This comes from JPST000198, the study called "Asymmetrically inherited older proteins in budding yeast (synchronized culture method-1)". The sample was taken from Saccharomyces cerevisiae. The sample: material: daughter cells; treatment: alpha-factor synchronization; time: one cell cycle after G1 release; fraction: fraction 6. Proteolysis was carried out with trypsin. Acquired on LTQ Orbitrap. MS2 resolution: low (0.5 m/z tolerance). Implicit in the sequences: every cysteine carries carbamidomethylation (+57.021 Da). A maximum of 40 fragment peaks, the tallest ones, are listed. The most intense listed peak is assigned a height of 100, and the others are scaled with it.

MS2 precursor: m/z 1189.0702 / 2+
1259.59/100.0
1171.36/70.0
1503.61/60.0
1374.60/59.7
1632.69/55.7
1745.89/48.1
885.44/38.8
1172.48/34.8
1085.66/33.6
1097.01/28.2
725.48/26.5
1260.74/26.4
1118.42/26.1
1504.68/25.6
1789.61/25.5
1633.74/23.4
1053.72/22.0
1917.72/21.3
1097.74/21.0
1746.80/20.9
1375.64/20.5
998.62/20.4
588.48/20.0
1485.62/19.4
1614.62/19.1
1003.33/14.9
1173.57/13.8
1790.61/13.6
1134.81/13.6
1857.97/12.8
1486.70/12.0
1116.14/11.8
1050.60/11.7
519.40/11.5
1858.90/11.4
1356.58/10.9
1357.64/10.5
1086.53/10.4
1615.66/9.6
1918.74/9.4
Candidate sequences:
#1 ALSSCILEEDSSSLCHGASLLK (confidence 99%)
PTMs: only the fixed ones
Calculated mass: 2376.1301 Da
Matched intensity: 82%
Measured neutral mass: 2376.126 Da
Order not shown by the fragments: A1-L2, S4-C5, G17-A18, S19-L21
Peak identities: 588.48: y6; 725.48: y7; 885.44: y8; 998.62: y9; 1085.66: y10; 1259.59: y12; 1374.60: y13; 1503.61: y14; 1632.69: y15; 1745.89: y16; 1053.72: y19²⁺; 1097.01: y20²⁺; 519.40: b5; 1003.33: b9; 1118.42: b10; 1789.61: b16; 1917.72: b18; 1116.14: b21²⁺; 1356.58: y13-H2O; 1485.62: y14-H2O; 1614.62: y15-H2O; 1086.53: y10 iso1; 1260.74: y12 iso1; 1357.64: y13-H2O iso1; 1375.64: y13 iso1; 1486.70: y14-H2O iso1; 1504.68: y14 iso1; 1615.66: y15-H2O iso1; 1633.74: y15 iso1; 1746.80: y16 iso1; 1790.61: b16 iso1; 1918.74: b18 iso1